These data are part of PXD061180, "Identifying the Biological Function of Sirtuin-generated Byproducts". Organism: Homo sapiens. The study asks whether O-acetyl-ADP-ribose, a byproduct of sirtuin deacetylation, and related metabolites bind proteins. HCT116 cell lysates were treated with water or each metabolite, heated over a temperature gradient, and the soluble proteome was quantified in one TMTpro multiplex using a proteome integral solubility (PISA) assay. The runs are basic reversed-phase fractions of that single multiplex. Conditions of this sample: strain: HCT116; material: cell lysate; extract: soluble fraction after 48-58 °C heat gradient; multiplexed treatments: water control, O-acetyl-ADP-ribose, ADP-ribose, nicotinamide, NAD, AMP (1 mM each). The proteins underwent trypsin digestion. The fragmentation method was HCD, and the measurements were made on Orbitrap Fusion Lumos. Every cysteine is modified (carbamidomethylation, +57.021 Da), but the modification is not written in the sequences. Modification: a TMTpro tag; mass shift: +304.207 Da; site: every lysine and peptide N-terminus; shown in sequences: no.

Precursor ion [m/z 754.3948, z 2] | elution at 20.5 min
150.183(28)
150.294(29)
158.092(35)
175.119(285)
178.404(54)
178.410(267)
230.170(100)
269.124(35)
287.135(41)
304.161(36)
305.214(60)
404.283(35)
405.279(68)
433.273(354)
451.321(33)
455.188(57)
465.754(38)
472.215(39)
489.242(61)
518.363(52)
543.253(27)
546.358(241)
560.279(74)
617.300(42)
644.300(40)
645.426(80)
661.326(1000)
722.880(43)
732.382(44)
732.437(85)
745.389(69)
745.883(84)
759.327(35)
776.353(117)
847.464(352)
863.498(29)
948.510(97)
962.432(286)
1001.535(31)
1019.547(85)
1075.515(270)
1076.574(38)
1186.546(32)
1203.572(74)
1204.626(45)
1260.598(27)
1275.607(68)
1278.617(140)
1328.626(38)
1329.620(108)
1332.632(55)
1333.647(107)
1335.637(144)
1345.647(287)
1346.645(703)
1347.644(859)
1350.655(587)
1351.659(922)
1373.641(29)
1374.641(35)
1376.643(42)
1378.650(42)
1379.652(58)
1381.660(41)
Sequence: QIWDTAGQER, uncertain, 50%; QLWDTAGQER, uncertain, 50%
The I/L forms fit the peaks equally well.
What each peak is (best match):
y1-NH3 158.09
y1 175.12
y2-NH3 287.14
y2 304.16
tag ion 305.21
a1 405.28
b1 433.27
y4-NH3 472.22
y4 489.24
a2 518.36
y5-NH3 543.25
b2 546.36
y5 560.28
y6-NH3 644.30
y6 661.33
b3 732.44
p-H2O 2+ 745.39
p-NH3 2+ 745.88
y7-NH3 759.33
y7 776.35
b4 847.46
b5 948.51
y8 962.43
b6-H2O 1001.54
b6 1019.55
y9 1075.52
b7 1076.57
b8 1204.63